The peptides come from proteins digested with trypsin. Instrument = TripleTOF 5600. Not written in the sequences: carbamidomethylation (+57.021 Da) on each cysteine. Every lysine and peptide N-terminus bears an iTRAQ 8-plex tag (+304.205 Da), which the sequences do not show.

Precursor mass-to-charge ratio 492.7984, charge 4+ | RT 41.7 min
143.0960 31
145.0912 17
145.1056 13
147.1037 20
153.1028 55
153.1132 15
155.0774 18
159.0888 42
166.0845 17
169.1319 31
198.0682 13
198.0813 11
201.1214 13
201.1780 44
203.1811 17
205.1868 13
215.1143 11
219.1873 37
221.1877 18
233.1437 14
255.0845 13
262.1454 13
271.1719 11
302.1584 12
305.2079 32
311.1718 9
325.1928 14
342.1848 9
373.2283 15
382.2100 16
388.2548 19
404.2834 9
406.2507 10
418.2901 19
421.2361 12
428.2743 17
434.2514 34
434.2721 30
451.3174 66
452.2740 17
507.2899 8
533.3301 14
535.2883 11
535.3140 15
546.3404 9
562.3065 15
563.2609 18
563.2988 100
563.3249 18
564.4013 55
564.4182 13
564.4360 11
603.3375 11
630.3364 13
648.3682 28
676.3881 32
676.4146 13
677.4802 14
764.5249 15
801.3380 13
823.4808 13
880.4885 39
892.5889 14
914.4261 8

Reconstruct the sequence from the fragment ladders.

At charge 4+, a precursor m/z of 492.7984 gives a neutral mass of 1967.164 Da.

y ions read from the C-terminal end; the starting point is water plus a proton (19.018):
y1 451.3174: +432.2996 = K(+304.21)
y2 564.4013: +113.0839 = L/I
y3 677.4802: +113.0789 = L/I
y4 764.5249: +87.0447 = S
y5 892.5889: +128.0640 = Q
Between the last y ion and the whole peptide (MH+): 1075.58 = residues not identified by this step

Reading from the N-terminal end, the b series starts at a proton (1.007):
b1 434.2514: +433.2441 = E with the terminal +304.21
b2 563.2988: +129.0474 = E
b3 676.3881: +113.0893 = L/I
b5 880.4885: +204.1004 = a gap (could be F + G, in either order)

Given the precursor mass, the b ion at 880.4885 and the y ion at 892.5889 break bonds that are 196.10 apart: a gap (could be P + V, in either order)

From these steps alone: EEL<204.1004><196.10>QSLLK. Each L may be isoleucine.

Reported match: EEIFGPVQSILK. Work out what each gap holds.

- FG: calculated 204.090, observed 204.1004
- PV: calculated 196.121, observed 196.10
The peptide's calculated mass is 1967.155 Da.

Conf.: 99%
Assigned peaks: 382.2100 = internal GPVQ; 434.2514 = b1; 451.3174 = y1; 563.2988 = b2; 564.4013 = y2; 676.3881 = b3; 677.4802 = y3; 764.5249 = y4; 880.4885 = b5; 892.5889 = y5